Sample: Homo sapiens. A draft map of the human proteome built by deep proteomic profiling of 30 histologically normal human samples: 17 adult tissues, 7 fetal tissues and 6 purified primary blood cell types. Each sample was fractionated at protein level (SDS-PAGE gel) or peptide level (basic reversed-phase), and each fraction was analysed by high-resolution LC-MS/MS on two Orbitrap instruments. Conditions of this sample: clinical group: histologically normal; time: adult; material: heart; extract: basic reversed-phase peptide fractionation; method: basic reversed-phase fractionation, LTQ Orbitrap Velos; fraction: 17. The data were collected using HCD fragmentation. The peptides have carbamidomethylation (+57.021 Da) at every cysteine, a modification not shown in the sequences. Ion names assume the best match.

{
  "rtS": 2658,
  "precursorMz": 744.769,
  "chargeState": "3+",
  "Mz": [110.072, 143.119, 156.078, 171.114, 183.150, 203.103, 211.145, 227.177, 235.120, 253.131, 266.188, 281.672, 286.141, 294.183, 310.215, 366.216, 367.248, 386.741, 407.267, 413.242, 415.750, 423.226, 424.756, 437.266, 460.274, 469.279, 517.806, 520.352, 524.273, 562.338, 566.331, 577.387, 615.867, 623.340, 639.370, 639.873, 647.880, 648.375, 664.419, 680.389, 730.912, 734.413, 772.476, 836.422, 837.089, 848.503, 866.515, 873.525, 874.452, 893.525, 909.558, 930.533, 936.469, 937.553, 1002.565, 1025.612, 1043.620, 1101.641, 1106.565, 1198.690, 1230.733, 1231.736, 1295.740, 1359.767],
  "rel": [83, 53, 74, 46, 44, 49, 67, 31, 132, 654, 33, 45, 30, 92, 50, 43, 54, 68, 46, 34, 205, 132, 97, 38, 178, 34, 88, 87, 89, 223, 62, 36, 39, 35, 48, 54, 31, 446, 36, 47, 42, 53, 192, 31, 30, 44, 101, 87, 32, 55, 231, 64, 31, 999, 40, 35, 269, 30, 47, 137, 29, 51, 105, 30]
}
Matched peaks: 156.078 y1, 253.131 y2, 366.216 y3, 562.338 y5, 281.672 y5^2, 772.476 y7, 386.741 y7^2, 873.525 y8, 437.266 y8^2, 1002.565 y9, 1101.641 y10, 1198.690 y11, 1295.740 y12, 648.375 y12^2, 734.413 y14^2, 367.248 b3, 577.387 b5, 664.419 b6, 866.515 b8, 937.553 b9, 469.279 b9^2, 517.806 b10^2, 566.331 b11^2, 1230.733 b12, 615.867 b12^2, 1359.767 b13, 680.389 b13^2, 730.912 b14^2, 235.120 y2-H2O, 639.370 y12-H2O^2, 848.503 b8-H2O, 424.756 b8-H2O^2, 460.274 b9-H2O^2, 909.558 a9, 183.150 internal-PI-CO, 203.103 internal-TT, 211.145 internal-PI, 294.183 internal-PPV, 310.215 internal-LPV, 407.267 internal-PLPV, 423.226 internal-PPVQ(+0.98), 520.352 internal-PLPVI, 524.273 internal-PPVQ(+0.98)T, 110.072 imm H, 639.873 y12-H2O^2 13C
Top candidate: RPIPISTTAPPVQ(+0.98)TPLPVIPH
Confidence in the match: almost certain
Other contenders: none found
Modified residues: deamidation on Q13
Molecular formula: C104H170N26O28
Calculated monoisotopic mass: 2231.2678 Da
From protein: LIM domain-binding protein 3 (LDB3, O75112)
Taxon: Homo sapiens
Measured neutral mass: 2231.285 Da